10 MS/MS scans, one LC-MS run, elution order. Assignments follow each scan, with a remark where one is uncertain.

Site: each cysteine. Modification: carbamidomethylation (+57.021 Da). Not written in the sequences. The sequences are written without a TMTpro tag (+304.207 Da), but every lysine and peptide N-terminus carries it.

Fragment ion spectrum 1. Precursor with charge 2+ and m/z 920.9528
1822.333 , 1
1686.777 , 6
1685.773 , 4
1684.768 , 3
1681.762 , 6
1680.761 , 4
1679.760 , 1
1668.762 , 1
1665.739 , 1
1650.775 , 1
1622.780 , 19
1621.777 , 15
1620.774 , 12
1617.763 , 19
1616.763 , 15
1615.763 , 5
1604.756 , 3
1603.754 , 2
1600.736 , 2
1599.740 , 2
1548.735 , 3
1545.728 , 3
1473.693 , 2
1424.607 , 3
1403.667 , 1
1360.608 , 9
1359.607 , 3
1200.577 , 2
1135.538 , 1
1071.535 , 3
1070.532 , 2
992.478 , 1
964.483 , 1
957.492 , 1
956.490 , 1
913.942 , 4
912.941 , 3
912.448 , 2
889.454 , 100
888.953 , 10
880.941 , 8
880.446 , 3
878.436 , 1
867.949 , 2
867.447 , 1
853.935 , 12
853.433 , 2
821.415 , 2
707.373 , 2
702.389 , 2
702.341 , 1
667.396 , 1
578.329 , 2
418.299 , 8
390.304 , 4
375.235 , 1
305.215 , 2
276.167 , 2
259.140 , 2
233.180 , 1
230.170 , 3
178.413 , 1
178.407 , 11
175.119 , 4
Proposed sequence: LCENGNM[Oxidation]NNVVTR
Match probability: 0.90
Assigned peaks:
ion	m/z
y_1	175.12
y_2-NH3	259.14
y_2	276.17
tag ion	305.22
y_3	375.24
a_1	390.30
b_1	418.30
b_2	578.33
y_6	702.39
b_3	707.37
b_4	821.42
b_5	878.44
precursor-CH4SO++	888.95
y_9-CH4SO	956.49
y_9-CH4SO 13C	957.49
a_6	964.48
b_6	992.48
y_10-CH4SO	1070.53
y_12-CH4SO	1359.61

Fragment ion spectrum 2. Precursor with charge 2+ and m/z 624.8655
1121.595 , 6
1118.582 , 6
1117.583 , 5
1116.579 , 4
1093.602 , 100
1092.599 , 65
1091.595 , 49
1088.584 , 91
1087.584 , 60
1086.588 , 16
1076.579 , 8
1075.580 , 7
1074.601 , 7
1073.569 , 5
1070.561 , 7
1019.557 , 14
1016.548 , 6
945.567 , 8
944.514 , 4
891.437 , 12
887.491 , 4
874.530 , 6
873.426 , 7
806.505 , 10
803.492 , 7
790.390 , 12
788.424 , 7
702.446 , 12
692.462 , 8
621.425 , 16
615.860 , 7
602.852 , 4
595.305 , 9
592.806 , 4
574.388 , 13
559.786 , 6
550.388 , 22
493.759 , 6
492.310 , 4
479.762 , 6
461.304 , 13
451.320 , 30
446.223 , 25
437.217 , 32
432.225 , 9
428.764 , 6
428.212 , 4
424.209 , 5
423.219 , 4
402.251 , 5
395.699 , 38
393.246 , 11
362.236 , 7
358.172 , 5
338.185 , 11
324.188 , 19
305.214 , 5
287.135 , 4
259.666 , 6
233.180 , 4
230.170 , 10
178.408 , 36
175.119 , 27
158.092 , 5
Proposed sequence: GVLQTAAER
Match probability: 0.90
Assigned peaks:
ion	m/z
y_1-NH3	158.09
y_1	175.12
y_2-NH3	287.14
tag ion	305.21
y_3-NH3	358.17
b_1	362.24
b_2	461.30
b_3	574.39
precursor-H2O++	615.86
b_4	702.45
y_7	788.42
b_5	803.49
b_6	874.53
y_8	887.49
b_7	945.57
b_8	1074.60

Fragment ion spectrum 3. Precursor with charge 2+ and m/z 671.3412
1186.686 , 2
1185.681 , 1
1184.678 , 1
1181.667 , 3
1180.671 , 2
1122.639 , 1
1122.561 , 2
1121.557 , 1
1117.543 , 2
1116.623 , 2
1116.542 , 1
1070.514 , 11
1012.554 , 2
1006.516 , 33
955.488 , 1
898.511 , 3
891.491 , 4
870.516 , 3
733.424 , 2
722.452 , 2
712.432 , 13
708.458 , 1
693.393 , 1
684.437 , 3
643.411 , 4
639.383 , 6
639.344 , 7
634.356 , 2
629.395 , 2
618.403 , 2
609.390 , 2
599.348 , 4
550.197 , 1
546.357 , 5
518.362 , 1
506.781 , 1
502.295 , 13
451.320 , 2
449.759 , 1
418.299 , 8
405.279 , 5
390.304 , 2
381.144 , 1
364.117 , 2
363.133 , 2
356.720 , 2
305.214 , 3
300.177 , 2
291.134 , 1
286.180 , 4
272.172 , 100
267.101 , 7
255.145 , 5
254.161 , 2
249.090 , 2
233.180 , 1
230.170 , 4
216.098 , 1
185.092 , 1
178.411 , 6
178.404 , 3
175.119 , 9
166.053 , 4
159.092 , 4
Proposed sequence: LQM[Oxidation]FDDPR
Match probability: 0.98
Assigned peaks:
ion	m/z
y_1	175.12
y_2-H2O	254.16
y_2-NH3	255.15
y_2	272.17
tag ion	305.21
a_1	390.30
b_1	418.30
a_2	518.36
b_2	546.36
b_3-CH4SO	629.40
precursor-CH4SO++	639.34
b_3	693.39
b_5-CH4SO	891.49
b_5	955.49
b_6-CH4SO	1006.52
b_6	1070.51

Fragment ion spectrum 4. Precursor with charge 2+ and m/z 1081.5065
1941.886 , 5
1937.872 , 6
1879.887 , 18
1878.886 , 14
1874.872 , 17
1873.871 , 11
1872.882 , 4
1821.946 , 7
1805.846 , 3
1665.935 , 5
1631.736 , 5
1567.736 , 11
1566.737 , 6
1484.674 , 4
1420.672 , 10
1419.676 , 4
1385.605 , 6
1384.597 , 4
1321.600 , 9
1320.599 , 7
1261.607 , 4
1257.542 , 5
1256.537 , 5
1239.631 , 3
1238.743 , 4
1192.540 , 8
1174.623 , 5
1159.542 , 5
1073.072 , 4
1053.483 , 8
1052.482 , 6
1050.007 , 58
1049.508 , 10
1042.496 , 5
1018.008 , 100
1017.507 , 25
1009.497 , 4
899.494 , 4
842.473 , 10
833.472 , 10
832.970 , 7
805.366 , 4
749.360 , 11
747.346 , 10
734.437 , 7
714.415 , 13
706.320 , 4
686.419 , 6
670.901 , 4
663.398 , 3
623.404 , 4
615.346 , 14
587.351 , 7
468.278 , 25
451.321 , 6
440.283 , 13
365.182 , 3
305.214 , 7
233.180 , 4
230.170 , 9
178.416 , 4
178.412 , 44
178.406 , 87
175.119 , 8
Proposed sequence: YFVQGM[Oxidation]GYM[Oxidation]PSASMTR
Match probability: 0.80
Competing matches: YFVQGM[Oxidation]GYMPSASM[Oxidation]TR, 0.10
The doubt is over which residue is modified.
Assigned peaks under the best match:
ion	m/z
y_1	175.12
tag ion	305.21
a_1	440.28
b_1	468.28
a_2	587.35
b_2	615.35
a_3	686.42
b_3	714.42
y_7	749.36
b_4	842.47
b_5	899.49
precursor-CH4SO++	1049.51
y_10-CH4SO	1052.48
y_12-CH4SO	1256.54
y_12-CH4SO 13C	1257.54
y_13-CH4SO	1384.60
y_13-CH4SO 13C	1385.61

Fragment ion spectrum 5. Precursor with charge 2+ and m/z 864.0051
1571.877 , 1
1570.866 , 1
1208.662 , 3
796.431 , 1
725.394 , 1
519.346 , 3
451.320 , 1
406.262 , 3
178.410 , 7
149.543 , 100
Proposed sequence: TIPTTIANCK
Match probability: 0.90
Assigned peaks:
ion	m/z
b_1	406.26
y_1	451.32
b_2	519.35
y_3	725.39
y_4	796.43
y_8	1208.66

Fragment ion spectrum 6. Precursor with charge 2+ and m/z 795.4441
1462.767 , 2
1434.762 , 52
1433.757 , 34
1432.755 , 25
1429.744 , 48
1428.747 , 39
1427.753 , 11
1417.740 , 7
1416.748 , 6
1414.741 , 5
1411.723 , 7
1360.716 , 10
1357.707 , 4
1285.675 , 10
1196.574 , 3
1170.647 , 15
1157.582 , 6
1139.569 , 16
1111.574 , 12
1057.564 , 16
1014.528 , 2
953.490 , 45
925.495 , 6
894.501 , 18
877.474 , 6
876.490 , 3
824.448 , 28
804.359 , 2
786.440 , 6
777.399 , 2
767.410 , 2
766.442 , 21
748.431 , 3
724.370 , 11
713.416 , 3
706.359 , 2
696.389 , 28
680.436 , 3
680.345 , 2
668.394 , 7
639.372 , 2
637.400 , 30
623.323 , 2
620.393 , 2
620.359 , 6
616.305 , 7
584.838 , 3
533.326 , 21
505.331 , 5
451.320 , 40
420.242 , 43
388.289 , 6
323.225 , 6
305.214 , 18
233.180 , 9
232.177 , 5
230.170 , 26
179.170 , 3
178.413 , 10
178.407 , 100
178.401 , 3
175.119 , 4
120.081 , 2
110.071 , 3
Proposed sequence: DLYQEWK
Match probability: 0.99
Assigned peaks:
ion	m/z
tag ion	305.21
b_1	420.24
y_1	451.32
a_2	505.33
b_2	533.33
y_2	637.40
a_3	668.39
b_3	696.39
y_3-H2O	748.43
y_3	766.44
precursor-H2O++	786.44
b_4	824.45
y_4-H2O	876.49
y_4-NH3	877.47
y_4	894.50
a_5	925.50
b_5	953.49
y_5	1057.56
a_6	1111.57
b_6	1139.57
y_6	1170.65

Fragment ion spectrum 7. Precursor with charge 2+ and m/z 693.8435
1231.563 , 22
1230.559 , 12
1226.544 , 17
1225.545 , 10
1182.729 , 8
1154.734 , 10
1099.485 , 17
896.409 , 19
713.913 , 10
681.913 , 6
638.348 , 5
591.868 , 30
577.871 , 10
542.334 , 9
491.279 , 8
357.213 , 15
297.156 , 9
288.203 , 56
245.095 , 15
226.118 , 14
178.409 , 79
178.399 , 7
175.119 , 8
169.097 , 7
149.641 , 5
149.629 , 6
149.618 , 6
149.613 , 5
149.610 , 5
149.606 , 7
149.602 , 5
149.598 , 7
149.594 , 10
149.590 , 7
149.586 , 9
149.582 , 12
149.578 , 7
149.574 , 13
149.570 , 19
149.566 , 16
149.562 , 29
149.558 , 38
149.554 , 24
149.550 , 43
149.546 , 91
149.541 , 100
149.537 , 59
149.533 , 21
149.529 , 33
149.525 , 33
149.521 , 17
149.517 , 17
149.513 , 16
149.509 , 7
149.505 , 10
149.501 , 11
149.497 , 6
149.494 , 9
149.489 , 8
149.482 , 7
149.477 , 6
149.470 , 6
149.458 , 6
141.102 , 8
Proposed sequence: ADFWCDIR
Match probability: 0.90
Assigned peaks:
ion	m/z
y_1	175.12
y_2	288.20
b_2	491.28
b_3	638.35
y_6	896.41
b_6	1099.49

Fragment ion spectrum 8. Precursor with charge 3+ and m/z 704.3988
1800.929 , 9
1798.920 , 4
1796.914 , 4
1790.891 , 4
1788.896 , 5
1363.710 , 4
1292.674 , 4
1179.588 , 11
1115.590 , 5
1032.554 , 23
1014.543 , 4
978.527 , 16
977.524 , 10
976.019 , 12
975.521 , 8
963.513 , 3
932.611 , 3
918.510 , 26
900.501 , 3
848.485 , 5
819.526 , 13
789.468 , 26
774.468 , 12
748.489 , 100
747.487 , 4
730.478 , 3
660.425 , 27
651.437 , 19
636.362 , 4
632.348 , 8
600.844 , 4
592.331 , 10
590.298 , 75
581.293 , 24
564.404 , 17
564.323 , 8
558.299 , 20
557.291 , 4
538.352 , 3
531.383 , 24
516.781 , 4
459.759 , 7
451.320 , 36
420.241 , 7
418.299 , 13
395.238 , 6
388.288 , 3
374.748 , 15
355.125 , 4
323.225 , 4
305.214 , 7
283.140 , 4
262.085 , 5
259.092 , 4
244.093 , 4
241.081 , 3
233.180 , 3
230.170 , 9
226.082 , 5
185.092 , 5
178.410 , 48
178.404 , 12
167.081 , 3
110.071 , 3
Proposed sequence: LIEEENM[Oxidation]LAPSLK
Match probability: 0.99
Assigned peaks:
ion	m/z
PS-H2O internal	167.08
PS internal	185.09
EN-H2O internal	226.08
EE-H2O internal	241.08
EN internal	244.09
EE internal	259.09
NM[Oxidation] internal	262.09
tag ion	305.21
y_4++	374.75
b_1	418.30
y_1	451.32
b_2	531.38
y_2	564.40
y_3	651.44
b_3	660.43
y_4-H2O	730.48
y_4	748.49
b_4	789.47
y_5	819.53
b_5-H2O	900.50
b_5	918.51
y_6	932.61
b_6-H2O	1014.54
b_6	1032.55
b_7-CH4SO	1115.59
b_7	1179.59
b_8	1292.67
b_9	1363.71

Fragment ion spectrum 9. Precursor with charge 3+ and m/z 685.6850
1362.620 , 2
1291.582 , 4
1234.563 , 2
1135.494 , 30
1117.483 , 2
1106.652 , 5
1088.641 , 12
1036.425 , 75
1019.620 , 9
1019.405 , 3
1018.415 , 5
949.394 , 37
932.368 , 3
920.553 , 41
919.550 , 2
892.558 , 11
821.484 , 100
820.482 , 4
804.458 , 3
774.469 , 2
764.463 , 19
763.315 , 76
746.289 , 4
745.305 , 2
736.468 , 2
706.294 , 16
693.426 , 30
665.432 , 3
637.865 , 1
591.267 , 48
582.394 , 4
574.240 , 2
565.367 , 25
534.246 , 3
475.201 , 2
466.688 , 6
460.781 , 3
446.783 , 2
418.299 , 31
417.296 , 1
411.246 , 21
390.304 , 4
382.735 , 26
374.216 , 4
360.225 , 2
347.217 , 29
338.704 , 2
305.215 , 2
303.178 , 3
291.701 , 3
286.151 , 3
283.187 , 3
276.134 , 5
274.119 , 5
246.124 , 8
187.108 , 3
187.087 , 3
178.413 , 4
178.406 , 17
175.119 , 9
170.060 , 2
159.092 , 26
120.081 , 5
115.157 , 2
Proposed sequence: IFQAGVVSWGDGCAQR
Match probability: 0.99
Assigned peaks:
ion	m/z
Imm-F	120.08
Imm-W	159.09
y_1	175.12
VS internal	187.11
SW-CO internal	246.12
SW internal	274.12
FQ internal	276.13
y_2-NH3	286.15
y_2	303.18
tag ion	305.22
y_3	374.22
a_1	390.30
b_1	418.30
y_8-NH3++	466.69
y_8++	475.20
y_4	534.25
b_2	565.37
y_5-NH3	574.24
y_5	591.27
a_3	665.43
b_3	693.43
y_6	706.29
a_4	736.47
y_7-H2O	745.31
y_7-NH3	746.29
y_7	763.32
b_4	764.46
b_5-NH3	804.46
b_5	821.48
a_6	892.56
b_6	920.55
y_8-NH3	932.37
y_8	949.39
y_9-H2O	1018.42
y_9-NH3	1019.41
b_7	1019.62
y_9	1036.43
b_8-H2O	1088.64
b_8	1106.65
y_10-H2O	1117.48
y_10	1135.49
y_11	1234.56
y_12	1291.58
y_13	1362.62

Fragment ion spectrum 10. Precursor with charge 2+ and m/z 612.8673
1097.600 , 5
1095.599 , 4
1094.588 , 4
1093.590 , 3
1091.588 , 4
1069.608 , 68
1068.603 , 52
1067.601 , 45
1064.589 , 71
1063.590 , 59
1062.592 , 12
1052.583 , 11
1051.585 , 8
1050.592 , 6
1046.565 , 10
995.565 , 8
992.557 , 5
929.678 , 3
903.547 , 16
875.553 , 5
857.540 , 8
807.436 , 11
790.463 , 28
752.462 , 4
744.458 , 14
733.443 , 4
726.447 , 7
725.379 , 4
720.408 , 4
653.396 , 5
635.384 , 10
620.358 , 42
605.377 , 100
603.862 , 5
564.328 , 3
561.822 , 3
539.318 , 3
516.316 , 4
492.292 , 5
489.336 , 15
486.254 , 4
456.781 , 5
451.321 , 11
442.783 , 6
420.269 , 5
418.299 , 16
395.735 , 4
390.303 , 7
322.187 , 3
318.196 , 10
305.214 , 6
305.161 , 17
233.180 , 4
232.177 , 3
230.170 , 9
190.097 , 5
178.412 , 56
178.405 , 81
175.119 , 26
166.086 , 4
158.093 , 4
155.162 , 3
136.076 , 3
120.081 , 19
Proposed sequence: ISDLGLFR
Match probability: 0.99
Assigned peaks:
ion	m/z
Imm-F	120.08
y_1-NH3	158.09
y_1	175.12
y_2-NH3	305.16
tag ion	305.21
y_2	322.19
a_1	390.30
b_1	418.30
y_4	492.29
precursor-H2O++	603.86
y_5	605.38
b_3	620.36
y_6	720.41
b_4	733.44
b_5	790.46
y_7	807.44
a_6	875.55
b_6	903.55

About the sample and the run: The sample under study is from Homo sapiens. Conditions of this sample: strain: HCT116; material: cell lysate; extract: soluble fraction after 48-58 °C heat gradient; multiplexed treatments: water control, O-acetyl-ADP-ribose, ADP-ribose, nicotinamide, NAD, AMP (1 mM each). Proteins were proteolysed with trypsin. Instrument and fragmentation method: Orbitrap Fusion Lumos, HCD.